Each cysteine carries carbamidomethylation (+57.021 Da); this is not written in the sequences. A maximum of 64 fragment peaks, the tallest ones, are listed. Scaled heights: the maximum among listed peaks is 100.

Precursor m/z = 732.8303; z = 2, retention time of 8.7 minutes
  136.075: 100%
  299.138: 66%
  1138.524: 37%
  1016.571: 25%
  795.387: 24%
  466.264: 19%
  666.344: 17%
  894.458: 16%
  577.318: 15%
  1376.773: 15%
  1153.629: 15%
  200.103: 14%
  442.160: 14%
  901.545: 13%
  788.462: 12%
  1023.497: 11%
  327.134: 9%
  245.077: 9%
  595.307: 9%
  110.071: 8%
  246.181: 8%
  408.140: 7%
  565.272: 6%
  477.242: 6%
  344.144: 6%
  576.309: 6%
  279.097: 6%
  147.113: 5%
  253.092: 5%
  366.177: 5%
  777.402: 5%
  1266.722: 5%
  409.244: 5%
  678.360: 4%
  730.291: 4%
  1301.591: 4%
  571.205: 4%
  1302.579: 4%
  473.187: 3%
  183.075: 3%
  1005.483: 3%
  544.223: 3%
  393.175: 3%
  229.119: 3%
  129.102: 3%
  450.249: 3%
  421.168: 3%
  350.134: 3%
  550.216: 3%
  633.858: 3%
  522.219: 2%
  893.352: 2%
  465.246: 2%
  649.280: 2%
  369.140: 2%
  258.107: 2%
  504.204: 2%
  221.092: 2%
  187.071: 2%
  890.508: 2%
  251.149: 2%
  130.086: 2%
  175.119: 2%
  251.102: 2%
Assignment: YYDEVEAEGYVK
Chance of being right: 99%
PTMs: none; Calculated mass: 1463.6456 Da; Mass error: +0.3 ppm; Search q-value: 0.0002; Neutral mass: 1463.646 Da; Residues whose order the peaks leave open: none
Peak annotations:
mz,ion
129.10,y1-H2O+
130.09,y1-NH3+
136.08,immonium Y
147.11,y1+
187.07,EG internal
221.09,GY internal
229.12,EV internal
245.08,DE internal
246.18,y2+
251.10,YD-CO internal
258.11,AEG internal
279.10,YD internal
299.14,a2+
327.13,b2+
344.14,DEV internal
350.13,EGY internal
408.14,YDE internal
409.24,y3+
421.17,AEGY internal
442.16,b3+
466.26,y4+
473.19,DEVE internal
571.21,b4+
595.31,y5+
666.34,y6+
795.39,y7+
894.46,y8+
1005.48,y9-H2O+
1023.50,y9+
1138.52,y10+
1301.59,y11+

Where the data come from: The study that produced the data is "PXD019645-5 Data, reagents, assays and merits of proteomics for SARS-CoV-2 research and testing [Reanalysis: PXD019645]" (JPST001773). The proteins underwent trypsin digestion. Spectra from Orbitrap Fusion Lumos.